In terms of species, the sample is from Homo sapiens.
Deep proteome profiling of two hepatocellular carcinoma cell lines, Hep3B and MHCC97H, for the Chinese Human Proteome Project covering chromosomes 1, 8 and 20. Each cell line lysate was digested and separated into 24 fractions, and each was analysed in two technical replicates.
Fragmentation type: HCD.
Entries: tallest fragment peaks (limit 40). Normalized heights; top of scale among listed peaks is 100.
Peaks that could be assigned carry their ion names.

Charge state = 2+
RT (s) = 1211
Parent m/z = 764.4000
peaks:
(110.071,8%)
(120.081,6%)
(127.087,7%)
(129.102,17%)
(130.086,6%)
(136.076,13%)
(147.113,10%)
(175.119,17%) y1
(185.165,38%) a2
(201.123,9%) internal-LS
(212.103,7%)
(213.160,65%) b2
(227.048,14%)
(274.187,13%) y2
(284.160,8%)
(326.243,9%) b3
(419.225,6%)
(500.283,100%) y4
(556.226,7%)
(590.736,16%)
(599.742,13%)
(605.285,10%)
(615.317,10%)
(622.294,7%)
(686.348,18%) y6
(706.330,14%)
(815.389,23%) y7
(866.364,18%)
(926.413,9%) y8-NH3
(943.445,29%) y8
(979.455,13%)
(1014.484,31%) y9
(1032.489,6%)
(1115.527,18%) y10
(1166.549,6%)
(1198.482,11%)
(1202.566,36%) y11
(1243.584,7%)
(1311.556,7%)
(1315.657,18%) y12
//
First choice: VLLSTAQEADPEVR (probable, 90%)
Molecular formula: C65H110N18O24
Theoretical neutral mass: 1526.7940 Da
Precursor error: -5.6 ppm
Matched intensity: 64%
Protein's organism: Homo sapiens
Order taken from the database: V1-L2, A9-D10, P11-E12